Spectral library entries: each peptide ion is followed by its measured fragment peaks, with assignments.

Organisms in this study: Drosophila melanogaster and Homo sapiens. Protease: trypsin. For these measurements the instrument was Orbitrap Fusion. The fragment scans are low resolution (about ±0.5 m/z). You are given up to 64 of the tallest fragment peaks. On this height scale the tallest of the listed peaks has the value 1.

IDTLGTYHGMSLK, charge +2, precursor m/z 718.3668
120.10 <0.33> 129.12 <0.48>(y(1)-H2O) 130.14 <0.32> 136.09 <0.91>(immonium Y) 147.09 <0.49>(y(1))
175.07 <0.22> 183.14 <0.35> 187.16 <0.51> 193.06 <0.33> 201.15 <0.28>(a(2))
215.07 <0.23> 217.11 <0.24> 221.08 <0.47> 222.08 <0.19> 223.09 <0.47>
229.11 <1.00>(b(2)) 230.06 <0.31> 247.13 <0.26> 251.07 <0.38> 252.08 <0.25>
293.09 <0.19> 294.09 <0.21> 308.12 <0.62> 309.09 <0.58> 312.09 <0.56>(b(3)-H2O)
330.13 <0.87>(b(3)) 331.12 <0.19> 347.18 <0.23>(y(3)) 350.10 <0.22> 351.10 <0.21>
426.17 <0.19> 443.20 <0.32>(b(4)) 444.12 <0.51> 468.38 <0.19> 472.15 <0.32>
497.28 <0.27>(y(9)²⁺) 535.27 <0.35>(y(5)) 536.25 <0.19> 553.90 <0.44>(y(10)²⁺) 573.14 <0.24>
577.50 <0.19> 583.16 <0.20> 595.30 <0.21> 600.21 <0.19> 601.16 <0.30>(b(6))
604.49 <0.61>(y(11)²⁺) 609.79 <0.39> 655.25 <0.19> 661.98 <0.55>(y(12)²⁺) 672.25 <0.39>(y(6))
697.03 <0.18> 701.30 <0.21> 709.53 <0.26>(precursor-H2O²⁺) 835.19 <0.28> 836.25 <0.25>
847.25 <0.23> 903.37 <0.25> 936.30 <0.23>(y(8)) 937.40 <0.19> 944.30 <0.20>
993.38 <0.97>(y(9)) 994.36 <0.75>(y(9) isotope) 995.36 <0.26> 1008.30 <0.20>
How sure: very strong

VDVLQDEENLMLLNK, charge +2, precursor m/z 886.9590
120.08 <0.31> 129.09 <0.58>(y(1)-H2O) 130.08 <0.19> 136.06 <0.34> 147.06 <0.19>(y(1))
159.00 <0.20> 169.07 <0.43> 173.05 <0.29> 175.10 <0.22> 185.07 <0.37>
187.01 <0.27>(a(2)) 197.03 <0.23>(b(2)-H2O) 199.15 <0.22> 201.13 <0.19> 213.05 <0.22>
215.07 <0.47>(b(2)) 227.06 <0.21> 239.97 <0.19> 242.13 <0.30> 244.00 <0.31>
261.11 <0.43>(y(2)) 284.04 <0.19> 286.09 <0.18>(a(3)) 312.15 <0.22> 314.15 <1.00>(b(3))
315.23 <0.22> 357.18 <0.22>(y(3)-NH3) 373.11 <0.19> 374.17 <0.44>(y(3)) 379.16 <0.19>
389.09 <0.21> 395.06 <0.22> 426.20 <0.19> 427.17 <0.43>(b(4)) 458.58 <0.61>
471.23 <0.22> 487.27 <0.46>(y(4)) 497.22 <0.28> 618.28 <0.32>(y(5)) 633.08 <0.25>
683.43 <0.21> 712.21 <0.19> 713.09 <0.22> 720.24 <0.61> 731.31 <0.21>(y(6))
738.10 <0.18> 762.78 <0.19> 786.15 <0.21> 790.89 <0.19> 796.67 <0.19>
819.32 <0.19> 828.47 <0.18>(y(14)-H2O²⁺ or y(7)-NH3) 837.50 <0.30>(y(14)²⁺) 838.45 <0.18> 843.12 <0.31>
845.35 <0.33>(y(7)) 846.37 <0.26> 854.28 <0.19> 916.35 <0.54> 946.20 <0.18>
974.47 <0.26>(y(8)) 976.44 <0.19> 987.42 <0.25> 992.13 <0.22>
How sure: very strong